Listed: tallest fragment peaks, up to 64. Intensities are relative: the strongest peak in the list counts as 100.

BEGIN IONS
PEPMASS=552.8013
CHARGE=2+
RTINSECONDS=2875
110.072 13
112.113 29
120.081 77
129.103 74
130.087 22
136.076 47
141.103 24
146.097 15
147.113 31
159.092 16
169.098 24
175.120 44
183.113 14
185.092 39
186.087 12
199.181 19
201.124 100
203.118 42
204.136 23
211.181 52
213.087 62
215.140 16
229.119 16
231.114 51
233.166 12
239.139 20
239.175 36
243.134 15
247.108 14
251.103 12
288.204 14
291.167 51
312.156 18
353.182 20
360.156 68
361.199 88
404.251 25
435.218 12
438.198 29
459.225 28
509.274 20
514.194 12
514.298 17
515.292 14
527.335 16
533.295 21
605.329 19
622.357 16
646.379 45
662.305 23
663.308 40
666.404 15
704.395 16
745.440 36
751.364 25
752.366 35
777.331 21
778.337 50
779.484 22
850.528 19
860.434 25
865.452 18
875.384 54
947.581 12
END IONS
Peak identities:
mz,ion
147.113,y1 +K
204.136,y2 +G
291.167,y3 +S
404.251,y4 +I
533.295,y5 +E
646.379,y6 +L
745.440,y7 +V
231.114,b2 +[+26.0157]-FG
360.156,b3 +E
459.225,b4 +V
129.103,y1-18
130.087,y1-17
146.097,a1
203.118,a2
120.081,imm(F)
ID: [+26.0157]-FGEVLEISGK (prob. 85%)
Modifications: an acetaldehyde adduct on the N-terminus; Monoisotopic mass: 1103.5863 Da; Precursor mass error: +1.6 ppm; Share of listed intensity explained: 32%; Organism: Homo sapiens; Order taken from the database: F1-G2

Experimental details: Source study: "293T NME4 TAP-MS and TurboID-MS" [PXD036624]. Species: Homo sapiens. The sample: strain: HEK293T; material: cells; treatment: bait: NME4. Cleaved with trypsin. Acquisition details: instrument Q Exactive HF, fragmentation HCD.